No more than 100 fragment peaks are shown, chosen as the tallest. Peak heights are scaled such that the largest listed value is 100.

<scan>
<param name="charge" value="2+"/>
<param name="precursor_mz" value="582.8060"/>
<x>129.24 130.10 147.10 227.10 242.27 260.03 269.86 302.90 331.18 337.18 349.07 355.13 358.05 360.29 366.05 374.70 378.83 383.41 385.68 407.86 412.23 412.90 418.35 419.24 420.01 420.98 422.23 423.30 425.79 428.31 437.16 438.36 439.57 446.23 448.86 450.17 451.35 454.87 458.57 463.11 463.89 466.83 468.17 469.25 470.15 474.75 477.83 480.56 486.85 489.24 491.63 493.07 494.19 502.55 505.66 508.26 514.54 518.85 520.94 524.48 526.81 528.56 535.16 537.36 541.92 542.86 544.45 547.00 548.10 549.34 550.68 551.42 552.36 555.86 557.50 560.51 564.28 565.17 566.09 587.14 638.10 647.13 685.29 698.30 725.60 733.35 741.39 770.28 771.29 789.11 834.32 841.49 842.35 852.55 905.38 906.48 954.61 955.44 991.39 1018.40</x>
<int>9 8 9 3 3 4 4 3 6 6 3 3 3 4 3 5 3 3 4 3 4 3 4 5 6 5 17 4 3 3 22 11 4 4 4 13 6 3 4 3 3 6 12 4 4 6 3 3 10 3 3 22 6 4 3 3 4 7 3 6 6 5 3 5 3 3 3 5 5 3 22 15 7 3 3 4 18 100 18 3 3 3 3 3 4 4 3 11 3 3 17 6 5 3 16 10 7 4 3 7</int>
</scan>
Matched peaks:
* 147.10 = y1 +K
* 331.18 = y3 +AL
* 450.17 = b4
* 565.17 = b5 +D
* 834.32 = b7 +LR
* 905.38 = b8 +A
* 1018.40 = b9 +L
* 422.23 = a4
* 566.09 = b5 isotope
* 906.48 = b8 isotope
Best hit: NSTM(+15.99)DLRALK 98%
Calculated mass: 1163.5969 Da
Precursor mass error: +0.5 ppm
Intensity explained: 31%
Bonds covered: 5 of 9

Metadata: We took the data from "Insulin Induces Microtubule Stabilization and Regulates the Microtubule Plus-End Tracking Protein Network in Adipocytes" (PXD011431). The study's record names Rattus norvegicus and Mus musculus. Fragment m/z values are accurate only to about 0.5.